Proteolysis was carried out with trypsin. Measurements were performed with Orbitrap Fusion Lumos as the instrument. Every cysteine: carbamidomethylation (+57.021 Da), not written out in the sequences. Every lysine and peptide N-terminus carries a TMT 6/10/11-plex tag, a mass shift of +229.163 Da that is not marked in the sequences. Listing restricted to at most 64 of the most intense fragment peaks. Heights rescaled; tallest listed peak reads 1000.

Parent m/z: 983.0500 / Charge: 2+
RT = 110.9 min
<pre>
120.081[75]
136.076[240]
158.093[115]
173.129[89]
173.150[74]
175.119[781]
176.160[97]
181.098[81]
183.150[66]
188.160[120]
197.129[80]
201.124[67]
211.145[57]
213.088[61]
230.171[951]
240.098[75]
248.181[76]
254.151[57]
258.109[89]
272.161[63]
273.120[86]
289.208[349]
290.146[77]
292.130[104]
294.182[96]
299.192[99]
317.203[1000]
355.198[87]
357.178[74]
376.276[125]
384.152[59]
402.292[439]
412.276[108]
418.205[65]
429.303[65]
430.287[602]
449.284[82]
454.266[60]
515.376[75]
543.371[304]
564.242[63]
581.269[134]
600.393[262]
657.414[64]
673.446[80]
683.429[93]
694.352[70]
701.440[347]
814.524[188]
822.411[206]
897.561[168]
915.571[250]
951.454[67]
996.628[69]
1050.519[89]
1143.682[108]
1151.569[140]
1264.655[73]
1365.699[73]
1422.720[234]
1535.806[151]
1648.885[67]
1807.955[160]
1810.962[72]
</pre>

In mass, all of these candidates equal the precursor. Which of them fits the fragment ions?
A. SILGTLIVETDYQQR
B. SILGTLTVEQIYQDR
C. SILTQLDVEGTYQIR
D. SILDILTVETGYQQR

The peptide is SILGTLTVEQIYQDR (B).

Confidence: 99%
Peak assignments:
imm(Y) 136.08
y1-NH3 158.09
TV-CO internal 173.13
y1 175.12
TV internal 201.12
cleaved tag 230.17
EQ-H2O internal 240.10
LGT-H2O internal 254.15
EQ internal 258.11
LGT internal 272.16
y2-NH3 273.12
a1 289.21
y2 290.15
YQ internal 292.13
b1 317.20
VEQ internal 357.18
a2 402.29
b2-H2O 412.28
y3 418.21
b2 430.29
a3 515.38
b3 543.37
y4-NH3 564.24
y4 581.27
b4 600.39
a5 673.45
b5-H2O 683.43
y5 694.35
b5 701.44
b6 814.52
y6 822.41
b7-H2O 897.56
b7 915.57
y7 951.45
b8-H2O 996.63
y8 1050.52
b9 1143.68
y9 1151.57
y10 1264.66
y11 1365.70
y12 1422.72
y13 1535.81
y14 1648.89